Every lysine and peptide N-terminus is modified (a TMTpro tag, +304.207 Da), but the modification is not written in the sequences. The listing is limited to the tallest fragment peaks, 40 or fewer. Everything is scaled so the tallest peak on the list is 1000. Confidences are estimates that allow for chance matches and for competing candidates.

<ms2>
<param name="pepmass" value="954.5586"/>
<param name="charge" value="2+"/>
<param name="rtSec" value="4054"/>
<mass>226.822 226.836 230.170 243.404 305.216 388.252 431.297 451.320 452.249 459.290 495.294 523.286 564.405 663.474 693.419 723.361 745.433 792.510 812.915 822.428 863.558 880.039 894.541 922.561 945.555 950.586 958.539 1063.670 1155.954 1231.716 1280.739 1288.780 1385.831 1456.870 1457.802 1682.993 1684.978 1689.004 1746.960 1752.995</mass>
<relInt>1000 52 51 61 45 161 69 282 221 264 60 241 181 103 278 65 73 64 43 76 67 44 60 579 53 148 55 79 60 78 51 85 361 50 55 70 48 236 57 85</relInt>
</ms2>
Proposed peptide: M[+15.9949]APPQISAEVLK
Est. probability: 0.99
PTMs: oxidation on M1; Mass error: -1.1 ppm; Explained intensity: 58%; Backbone bonds with an ion: 10 of 11; Order taken from the database: P4-Q5
Labelled peaks: tag ion = 305.216; y1 = 451.320; b1 = 452.249; b2-CH4SO = 459.290; a2 = 495.294; b2 = 523.286; y2 = 564.405; y3 = 663.474; y10++ = 693.419; y4 = 792.510; y5 = 863.558; b6-CH4SO = 894.541; parent-CH4SO++ = 922.561; parent-H2O++ = 945.555; y6 = 950.586; b6 = 958.539; y7 = 1063.670; y9 = 1288.780; y10 = 1385.831; y11 = 1456.870; b11 = 1457.802

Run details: The sample was digested using trypsin. The data come from Orbitrap Fusion Lumos.